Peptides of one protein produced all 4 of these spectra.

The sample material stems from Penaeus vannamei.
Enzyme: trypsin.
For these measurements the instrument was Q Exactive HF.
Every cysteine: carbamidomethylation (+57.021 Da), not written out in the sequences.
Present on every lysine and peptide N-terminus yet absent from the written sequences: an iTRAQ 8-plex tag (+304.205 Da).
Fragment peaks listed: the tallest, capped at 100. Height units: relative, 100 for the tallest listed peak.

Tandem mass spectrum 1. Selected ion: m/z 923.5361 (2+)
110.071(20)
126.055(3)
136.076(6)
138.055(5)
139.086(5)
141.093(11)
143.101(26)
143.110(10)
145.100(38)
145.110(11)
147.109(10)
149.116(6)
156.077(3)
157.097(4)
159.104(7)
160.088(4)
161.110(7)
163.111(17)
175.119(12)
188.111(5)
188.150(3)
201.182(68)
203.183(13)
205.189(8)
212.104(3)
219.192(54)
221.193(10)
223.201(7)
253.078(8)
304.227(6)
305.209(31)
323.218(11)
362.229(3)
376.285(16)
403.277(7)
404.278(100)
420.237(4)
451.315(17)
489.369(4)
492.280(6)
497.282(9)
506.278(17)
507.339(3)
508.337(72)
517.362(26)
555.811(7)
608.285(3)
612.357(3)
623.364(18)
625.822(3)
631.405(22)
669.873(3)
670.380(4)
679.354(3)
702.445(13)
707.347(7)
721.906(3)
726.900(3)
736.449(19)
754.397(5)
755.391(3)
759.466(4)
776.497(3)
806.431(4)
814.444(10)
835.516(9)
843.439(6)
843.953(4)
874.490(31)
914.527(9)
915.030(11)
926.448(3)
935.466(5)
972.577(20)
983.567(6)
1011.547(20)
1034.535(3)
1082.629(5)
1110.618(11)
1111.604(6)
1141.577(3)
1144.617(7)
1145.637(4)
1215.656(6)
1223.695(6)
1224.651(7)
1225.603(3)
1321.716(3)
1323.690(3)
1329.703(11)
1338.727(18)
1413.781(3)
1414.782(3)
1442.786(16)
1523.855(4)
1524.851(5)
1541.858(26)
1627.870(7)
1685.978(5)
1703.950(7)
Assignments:
y1: 451.315
y2: 508.337
y3: 623.364
y4: 736.449
y5: 835.516
y6: 972.577
y8: 1144.617
y9: 1215.656
y10: 1329.703
y11: 1442.786
y11^2: 721.906
b1: 404.278
b2: 517.362
b3: 631.405
b4: 702.445
b5: 759.466
b6: 874.490
b7: 1011.547
b7^2: 506.278
b8: 1110.618
b8^2: 555.811
b9: 1223.695
b9^2: 612.357
b10: 1338.727
b10^2: 669.873
b10-17: 1321.716
a1: 376.285
a2: 489.369
a8: 1082.629
precursor-18^2: 914.527
precursor-17^2: 915.030
imm H: 110.071
intact tag: 305.209
b10^2 iso1: 670.380
Assignment: VINAGDHVIN(deam)GK, 0.99

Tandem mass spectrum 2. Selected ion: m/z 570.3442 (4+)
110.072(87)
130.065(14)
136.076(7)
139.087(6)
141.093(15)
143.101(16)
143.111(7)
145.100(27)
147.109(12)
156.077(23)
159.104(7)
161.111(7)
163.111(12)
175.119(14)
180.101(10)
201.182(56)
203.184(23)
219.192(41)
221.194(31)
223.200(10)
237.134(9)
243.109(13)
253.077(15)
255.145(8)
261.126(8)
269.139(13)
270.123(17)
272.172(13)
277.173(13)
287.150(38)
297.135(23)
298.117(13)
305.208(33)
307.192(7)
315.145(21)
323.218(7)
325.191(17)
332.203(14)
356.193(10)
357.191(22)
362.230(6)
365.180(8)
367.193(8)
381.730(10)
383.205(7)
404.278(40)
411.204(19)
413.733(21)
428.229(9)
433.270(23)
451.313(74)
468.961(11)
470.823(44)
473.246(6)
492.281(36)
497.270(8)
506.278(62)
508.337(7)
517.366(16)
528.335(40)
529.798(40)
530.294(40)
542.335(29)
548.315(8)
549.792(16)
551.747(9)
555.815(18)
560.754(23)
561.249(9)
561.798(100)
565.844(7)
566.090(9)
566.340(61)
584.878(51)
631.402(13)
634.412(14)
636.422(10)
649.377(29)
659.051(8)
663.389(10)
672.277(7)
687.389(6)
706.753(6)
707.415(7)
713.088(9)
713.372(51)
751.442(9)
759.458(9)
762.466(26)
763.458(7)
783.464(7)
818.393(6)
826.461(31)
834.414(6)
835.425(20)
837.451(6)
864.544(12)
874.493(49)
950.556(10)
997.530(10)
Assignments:
y1: 451.313
y3^2: 470.823
y4^2: 528.335
y5^2: 584.878
y6^2: 634.412
y7^3: 468.961
b1: 404.278
b2: 517.366
b3: 631.402
b5: 759.458
b6: 874.493
b7^2: 506.278
b8^2: 555.815
y8-18^2: 751.442
b7-18^2: 497.270
precursor-18^4: 565.844
precursor-17^4: 566.090
internal-NAG: 243.109
internal-INAG: 356.193
imm H: 110.072
Assignment: VINAGDHVIN(deam)GKK, 0.98

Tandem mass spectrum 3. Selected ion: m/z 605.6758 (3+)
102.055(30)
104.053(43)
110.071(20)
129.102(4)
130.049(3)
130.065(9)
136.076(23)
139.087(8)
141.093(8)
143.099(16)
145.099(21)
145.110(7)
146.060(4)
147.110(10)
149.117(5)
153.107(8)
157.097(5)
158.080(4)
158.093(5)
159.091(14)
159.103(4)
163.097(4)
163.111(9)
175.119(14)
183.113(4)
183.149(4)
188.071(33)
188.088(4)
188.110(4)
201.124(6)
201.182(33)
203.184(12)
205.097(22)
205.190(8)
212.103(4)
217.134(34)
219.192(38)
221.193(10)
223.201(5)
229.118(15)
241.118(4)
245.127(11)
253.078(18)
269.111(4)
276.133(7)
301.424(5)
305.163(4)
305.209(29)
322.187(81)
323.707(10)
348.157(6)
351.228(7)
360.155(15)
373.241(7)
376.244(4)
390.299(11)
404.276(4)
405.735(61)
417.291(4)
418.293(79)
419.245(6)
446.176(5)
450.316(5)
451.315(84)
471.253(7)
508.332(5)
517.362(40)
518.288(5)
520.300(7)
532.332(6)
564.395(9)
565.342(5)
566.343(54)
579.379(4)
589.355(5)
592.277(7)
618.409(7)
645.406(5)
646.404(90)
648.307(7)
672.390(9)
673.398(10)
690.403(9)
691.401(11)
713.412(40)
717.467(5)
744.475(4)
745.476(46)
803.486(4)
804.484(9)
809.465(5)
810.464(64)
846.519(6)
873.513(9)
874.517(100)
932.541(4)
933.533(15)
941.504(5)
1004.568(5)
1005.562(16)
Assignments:
y1: 451.315
y2: 566.343
y3: 713.412
y4: 810.464
y4^2: 405.735
y5: 941.504
y5^2: 471.253
b1: 418.293
b2: 517.362
b3: 646.404
b4: 745.476
b5: 874.517
b6: 1005.562
a1: 390.299
a3: 618.409
a5: 846.519
internal-VE-28: 201.124
internal-PF-28: 217.134
internal-VE: 229.118
internal-PF: 245.127
internal-VEM: 360.155
imm E: 102.055
imm M: 104.053
intact tag: 305.209
Assignment: IVEVEMPFDK, 0.99

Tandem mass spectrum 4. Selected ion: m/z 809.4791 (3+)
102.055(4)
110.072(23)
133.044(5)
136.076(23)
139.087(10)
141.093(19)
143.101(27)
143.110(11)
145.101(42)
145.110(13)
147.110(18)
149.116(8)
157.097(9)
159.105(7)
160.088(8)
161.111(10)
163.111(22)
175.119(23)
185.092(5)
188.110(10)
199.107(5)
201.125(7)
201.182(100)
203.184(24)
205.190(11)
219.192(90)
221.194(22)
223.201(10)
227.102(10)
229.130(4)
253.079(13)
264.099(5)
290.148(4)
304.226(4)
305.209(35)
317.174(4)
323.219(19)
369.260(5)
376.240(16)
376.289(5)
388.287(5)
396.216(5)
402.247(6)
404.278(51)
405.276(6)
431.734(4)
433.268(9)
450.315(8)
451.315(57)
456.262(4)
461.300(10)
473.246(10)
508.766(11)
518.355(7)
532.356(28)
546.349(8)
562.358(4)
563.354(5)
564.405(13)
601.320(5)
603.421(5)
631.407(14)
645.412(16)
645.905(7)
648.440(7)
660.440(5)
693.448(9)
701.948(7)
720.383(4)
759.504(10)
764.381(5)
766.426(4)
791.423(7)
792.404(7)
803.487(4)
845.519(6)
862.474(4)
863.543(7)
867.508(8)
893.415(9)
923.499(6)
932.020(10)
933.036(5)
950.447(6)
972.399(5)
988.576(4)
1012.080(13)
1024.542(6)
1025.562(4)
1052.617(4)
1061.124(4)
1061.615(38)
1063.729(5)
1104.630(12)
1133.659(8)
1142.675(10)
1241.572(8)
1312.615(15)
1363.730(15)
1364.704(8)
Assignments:
y1: 451.315
y2: 564.405
y3: 693.448
y5: 923.499
y6: 1024.542
y9: 1363.730
y13^2: 1012.080
b1: 404.278
b2: 461.300
b4: 631.407
b5: 1063.729
b5^2: 532.356
b7^2: 645.412
b8^2: 701.948
b11^2: 867.508
b12^2: 932.020
b13^2: 988.576
a1: 376.289
precursor-18^3: 803.487
imm E: 102.055
Assignment: VGGLKPELTDDEIK, 0.99

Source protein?
RNA recognition motif (RRM) (C7M84_003220, A0A3R7T1U5).

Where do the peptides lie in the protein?
VINAGDHVINGK (113-124), VINAGDHVINGKK (113-125), VGGLKPELTDDEIK (140-153), IVEVEMPFDK (162-171).

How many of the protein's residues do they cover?
Coverage = 37/287 residues = 13%.